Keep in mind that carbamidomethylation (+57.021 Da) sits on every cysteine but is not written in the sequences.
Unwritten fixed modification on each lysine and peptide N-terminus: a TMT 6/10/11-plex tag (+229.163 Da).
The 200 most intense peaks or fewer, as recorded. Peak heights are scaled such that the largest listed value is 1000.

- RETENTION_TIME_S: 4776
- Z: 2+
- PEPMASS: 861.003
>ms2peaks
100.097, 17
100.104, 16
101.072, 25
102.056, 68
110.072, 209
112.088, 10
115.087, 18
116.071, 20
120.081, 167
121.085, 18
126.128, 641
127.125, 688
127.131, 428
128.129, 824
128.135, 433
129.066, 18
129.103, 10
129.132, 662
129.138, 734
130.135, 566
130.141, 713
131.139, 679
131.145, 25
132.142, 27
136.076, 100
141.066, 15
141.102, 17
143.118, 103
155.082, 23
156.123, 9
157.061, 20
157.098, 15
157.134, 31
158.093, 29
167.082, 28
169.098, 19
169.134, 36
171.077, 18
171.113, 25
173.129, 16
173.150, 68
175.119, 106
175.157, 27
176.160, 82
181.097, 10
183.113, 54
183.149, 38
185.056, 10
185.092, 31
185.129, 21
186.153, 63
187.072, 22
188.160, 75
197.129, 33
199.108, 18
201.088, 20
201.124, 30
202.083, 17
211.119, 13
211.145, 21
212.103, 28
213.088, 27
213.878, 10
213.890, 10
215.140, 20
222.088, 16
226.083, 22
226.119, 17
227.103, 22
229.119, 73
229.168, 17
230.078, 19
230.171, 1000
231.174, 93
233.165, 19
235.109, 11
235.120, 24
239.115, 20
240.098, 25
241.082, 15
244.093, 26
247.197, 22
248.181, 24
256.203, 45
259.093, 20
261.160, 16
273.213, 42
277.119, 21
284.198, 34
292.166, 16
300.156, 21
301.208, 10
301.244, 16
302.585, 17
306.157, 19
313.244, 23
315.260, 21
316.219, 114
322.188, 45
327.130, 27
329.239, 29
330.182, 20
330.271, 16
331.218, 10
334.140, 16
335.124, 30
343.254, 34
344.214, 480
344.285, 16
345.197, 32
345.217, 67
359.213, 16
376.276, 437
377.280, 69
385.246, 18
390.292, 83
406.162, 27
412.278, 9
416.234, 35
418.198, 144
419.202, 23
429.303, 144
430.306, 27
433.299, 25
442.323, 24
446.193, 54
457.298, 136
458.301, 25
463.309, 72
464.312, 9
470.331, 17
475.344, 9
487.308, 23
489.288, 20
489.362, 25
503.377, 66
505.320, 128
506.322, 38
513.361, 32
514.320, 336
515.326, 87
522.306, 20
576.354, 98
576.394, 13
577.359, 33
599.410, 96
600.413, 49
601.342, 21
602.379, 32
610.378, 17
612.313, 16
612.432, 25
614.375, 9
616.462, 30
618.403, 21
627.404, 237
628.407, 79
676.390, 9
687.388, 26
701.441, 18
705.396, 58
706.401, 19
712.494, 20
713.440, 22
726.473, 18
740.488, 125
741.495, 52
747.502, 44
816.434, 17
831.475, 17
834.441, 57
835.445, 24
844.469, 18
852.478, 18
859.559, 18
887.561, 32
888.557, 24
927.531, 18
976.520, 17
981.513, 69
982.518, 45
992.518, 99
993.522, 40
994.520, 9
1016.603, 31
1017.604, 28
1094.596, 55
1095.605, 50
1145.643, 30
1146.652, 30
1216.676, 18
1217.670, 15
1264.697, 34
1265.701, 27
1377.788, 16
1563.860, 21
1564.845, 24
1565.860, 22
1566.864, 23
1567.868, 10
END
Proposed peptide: NIGILFEEAEK
Assignment confidence: 99%
Mods: only the fixed ones | Molecular formula: C73[13C]8H131N15[15N]2O23 | Calculated monoisotopic mass: 1719.9813 Da | Intensity explained: 74% | Bond coverage: 10 of 10 | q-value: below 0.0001 | Source protein: Laminin subunit beta-1 (Lamb1, P02469) | Measured neutral mass: 1719.991 Da | Residues whose order the peaks leave open: none
Assignments: 376.28 is y1+ | 505.32 is y2+ | 576.35 is y3+ | 705.40 is y4+ | 834.44 is y5+ | 981.51 is y6+ | 1094.60 is y7+ | 1264.70 is y9+ | 1377.79 is y10+ | 344.21 is b1+ | 457.30 is b2+ | 514.32 is b3+ | 627.40 is b4+ | 740.49 is b5+ | 887.56 is b6+ | 1016.60 is b7+ | 1145.64 is b8+ | 1216.68 is b9+ | 487.31 is y2-H2O+ | 687.39 is y4-H2O+ | 816.43 is y5-H2O+ | 610.38 is b4-NH3+ | 316.22 is a1+ | 429.30 is a2+ | 599.41 is a4+ | 712.49 is a5+ | 859.56 is a6+ | 284.20 is internal IGI | 406.16 is internal FEE | 102.06 is immonium E | 120.08 is immonium F | 230.17 is cleaved tag | 126.13 is tag reporter | 127.13 is tag reporter | 127.13 is tag reporter | 128.13 is tag reporter | 128.14 is tag reporter | 129.13 is tag reporter | 129.14 is tag reporter | 130.14 is tag reporter | 130.14 is tag reporter | 131.14 is tag reporter | 131.15 is tag reporter | 121.09 is immonium F M+1 | 132.14 is tag reporter M+1 | 231.17 is cleaved tag M+1 | 345.22 is b1+ M+1 | 377.28 is y1+ M+1 | 430.31 is a2+ M+1 | 458.30 is b2+ M+1 | 506.32 is y2+ M+1 | 515.33 is b3+ M+1 | 577.36 is y3+ M+1 | 600.41 is a4+ M+1 | 628.41 is b4+ M+1 | 706.40 is y4+ M+1 | 741.50 is b5+ M+1 | 835.45 is y5+ M+1 | 888.56 is b6+ M+1 | 982.52 is y6+ M+1 | 1017.60 is b7+ M+1 | 1095.61 is y7+ M+1 | 1146.65 is b8+ M+1 | 1217.67 is b9+ M+1 | 1265.70 is y9+ M+1

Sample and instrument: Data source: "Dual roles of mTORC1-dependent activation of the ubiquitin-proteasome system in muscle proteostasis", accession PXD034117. Sampled organism(s): Mus musculus. Experimental condition: material: skeletal muscle. Enzyme used for proteolysis: trypsin. Measured on Q Exactive HF.